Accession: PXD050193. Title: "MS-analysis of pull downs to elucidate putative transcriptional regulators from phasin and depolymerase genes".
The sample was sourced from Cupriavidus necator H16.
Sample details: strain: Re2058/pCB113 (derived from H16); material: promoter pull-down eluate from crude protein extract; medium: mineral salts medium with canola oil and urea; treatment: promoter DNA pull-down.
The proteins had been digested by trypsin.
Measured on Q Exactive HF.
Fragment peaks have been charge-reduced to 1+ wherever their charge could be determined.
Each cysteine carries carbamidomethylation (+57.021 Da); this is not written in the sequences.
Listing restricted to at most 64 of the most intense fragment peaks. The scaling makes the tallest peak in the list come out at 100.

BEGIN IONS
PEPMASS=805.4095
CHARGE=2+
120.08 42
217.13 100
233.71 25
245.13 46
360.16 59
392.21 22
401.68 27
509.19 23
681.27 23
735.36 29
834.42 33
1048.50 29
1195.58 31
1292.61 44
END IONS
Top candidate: FGIPFDVVDDLTGSK (0.90)
Chemical formula: C74H112N16O24
Mass error: +0.6 ppm
Matched intensity: 82%
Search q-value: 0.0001
Protein: 3-hydroxyacyl-CoA dehydrogenase/enoyl-CoA hydratase family protein (H16_A0461, Q0KEG0)
Protein positions: 214-228
Organism: Cupriavidus necator
Stretches of unproven order: F1-I3, D6-V7, D9-L11, T12-K15
Marked peaks:
- 217.13: PF-CO internal
- 360.16: PFD internal
- 245.13: PF internal
- 1292.61: y12
- 120.08: immonium F
- 834.42: y8
- 1195.58: y11
- 1048.50: y10
- 735.36: y7
- 392.21: y4